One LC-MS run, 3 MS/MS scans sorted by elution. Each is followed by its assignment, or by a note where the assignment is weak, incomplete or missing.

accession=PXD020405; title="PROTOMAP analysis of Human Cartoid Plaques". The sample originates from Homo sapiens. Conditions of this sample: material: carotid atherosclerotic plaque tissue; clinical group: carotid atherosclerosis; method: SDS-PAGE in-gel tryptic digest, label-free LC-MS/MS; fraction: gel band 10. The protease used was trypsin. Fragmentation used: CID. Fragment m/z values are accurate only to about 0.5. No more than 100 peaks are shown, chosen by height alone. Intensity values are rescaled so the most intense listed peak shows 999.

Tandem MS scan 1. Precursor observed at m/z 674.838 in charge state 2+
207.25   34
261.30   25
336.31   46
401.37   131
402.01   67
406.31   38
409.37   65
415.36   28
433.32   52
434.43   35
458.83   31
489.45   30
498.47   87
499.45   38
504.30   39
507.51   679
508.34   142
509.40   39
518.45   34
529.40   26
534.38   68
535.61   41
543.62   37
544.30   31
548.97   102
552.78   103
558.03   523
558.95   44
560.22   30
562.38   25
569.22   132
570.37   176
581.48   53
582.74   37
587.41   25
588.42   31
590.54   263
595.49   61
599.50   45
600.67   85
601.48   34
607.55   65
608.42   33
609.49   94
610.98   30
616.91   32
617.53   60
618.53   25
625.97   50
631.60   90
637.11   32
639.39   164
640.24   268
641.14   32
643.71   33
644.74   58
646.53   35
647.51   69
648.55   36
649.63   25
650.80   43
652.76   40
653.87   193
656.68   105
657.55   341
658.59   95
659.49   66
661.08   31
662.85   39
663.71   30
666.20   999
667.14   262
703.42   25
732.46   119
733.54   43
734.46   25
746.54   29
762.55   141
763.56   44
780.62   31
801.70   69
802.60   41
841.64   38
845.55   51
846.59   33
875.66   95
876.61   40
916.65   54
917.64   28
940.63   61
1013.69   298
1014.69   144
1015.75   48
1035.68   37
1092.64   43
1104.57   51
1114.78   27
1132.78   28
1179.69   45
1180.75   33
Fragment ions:
a2	207.25
y6^2	401.37
y3	409.37
b4	433.32
y8-H2O^2	498.47
y8^2	507.51
y9-H2O^2	548.97
y9^2	558.03
y10^2	631.60
p-H2O^2	666.20
y8	1013.69
y8 isotope	1014.69
Assignment: SFTPDH(cam)VVYAR
Confidence: likely, 70%

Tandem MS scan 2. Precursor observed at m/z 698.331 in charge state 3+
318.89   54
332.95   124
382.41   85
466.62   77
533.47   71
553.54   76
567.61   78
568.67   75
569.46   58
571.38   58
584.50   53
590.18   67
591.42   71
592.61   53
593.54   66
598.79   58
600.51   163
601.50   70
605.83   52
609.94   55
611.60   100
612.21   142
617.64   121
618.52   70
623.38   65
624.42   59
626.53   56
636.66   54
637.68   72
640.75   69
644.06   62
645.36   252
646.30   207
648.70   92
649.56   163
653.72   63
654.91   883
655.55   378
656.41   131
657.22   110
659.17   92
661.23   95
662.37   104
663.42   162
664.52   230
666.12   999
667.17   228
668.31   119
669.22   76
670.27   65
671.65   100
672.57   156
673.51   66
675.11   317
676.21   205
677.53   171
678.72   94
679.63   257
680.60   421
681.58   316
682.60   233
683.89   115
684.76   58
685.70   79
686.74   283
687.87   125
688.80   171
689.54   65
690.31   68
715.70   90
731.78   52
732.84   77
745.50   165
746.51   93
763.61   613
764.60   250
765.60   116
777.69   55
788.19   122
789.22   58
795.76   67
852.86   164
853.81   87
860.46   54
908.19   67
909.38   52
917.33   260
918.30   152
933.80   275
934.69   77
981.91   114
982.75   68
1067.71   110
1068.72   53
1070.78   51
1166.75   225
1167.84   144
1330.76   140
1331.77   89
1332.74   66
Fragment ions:
b5^2	332.95
b6^2	382.41
b8^2	466.62
b9^2	553.54
y10^2 or b10^2	617.64
b16^3	654.91
b5	664.52
y11^2	666.12
b11^2	675.11
y12^2	715.70
y6	745.50
y6 isotope	746.51
b6	763.61
b6 isotope	764.60
b13^2	788.19
b14^2	852.86
b15^2	917.33
b16^2	981.91
y11	1330.76
y11 isotope	1331.77
Assignment: RPC(cam)LHVPAC(pam)KDPEEEEL
Confidence: likely, 70%

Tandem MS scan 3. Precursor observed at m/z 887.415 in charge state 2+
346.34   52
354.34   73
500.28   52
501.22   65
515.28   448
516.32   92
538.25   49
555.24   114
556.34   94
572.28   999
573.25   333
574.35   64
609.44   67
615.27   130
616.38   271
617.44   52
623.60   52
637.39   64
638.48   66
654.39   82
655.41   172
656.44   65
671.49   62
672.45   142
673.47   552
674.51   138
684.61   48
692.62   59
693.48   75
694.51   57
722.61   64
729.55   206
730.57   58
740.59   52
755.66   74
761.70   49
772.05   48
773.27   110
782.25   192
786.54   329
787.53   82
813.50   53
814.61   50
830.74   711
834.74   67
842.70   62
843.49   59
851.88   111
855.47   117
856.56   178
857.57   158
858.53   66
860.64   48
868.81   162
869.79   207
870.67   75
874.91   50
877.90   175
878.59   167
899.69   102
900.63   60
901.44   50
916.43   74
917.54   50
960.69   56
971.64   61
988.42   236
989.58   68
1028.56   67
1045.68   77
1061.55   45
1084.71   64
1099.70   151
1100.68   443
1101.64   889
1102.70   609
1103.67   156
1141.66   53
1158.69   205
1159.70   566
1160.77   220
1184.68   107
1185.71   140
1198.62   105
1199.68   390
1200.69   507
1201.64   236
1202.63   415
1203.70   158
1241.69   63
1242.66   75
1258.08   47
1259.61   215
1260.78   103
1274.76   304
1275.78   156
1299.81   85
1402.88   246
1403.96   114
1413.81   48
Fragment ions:
b3-H2O	354.34
b4	500.28
y4	572.28
y4 isotope	573.25
b5	615.27
y5-H2O	655.41
y5	673.47
y5 isotope	674.51
y12^2	782.25
y6	786.54
y6 isotope	787.53
y13^2	830.74
p-H2O^2	878.59
y7	899.69
y7 isotope	900.63
b8	988.42
b8 isotope	989.58
y8-NH3	1045.68
b9	1101.64
b9 isotope	1102.70
y9-H2O	1141.66
y9	1159.70
y9 isotope	1160.77
b10-H2O	1184.68
b10-NH3	1185.71
b10	1202.63
b10 isotope	1203.70
y10	1274.76
y10 isotope	1275.78
b11	1299.81
y11	1402.88
y11 isotope	1403.96
Assignment: NPC(cam)QDPYILTPE(cam)NR
Confidence: likely, 65%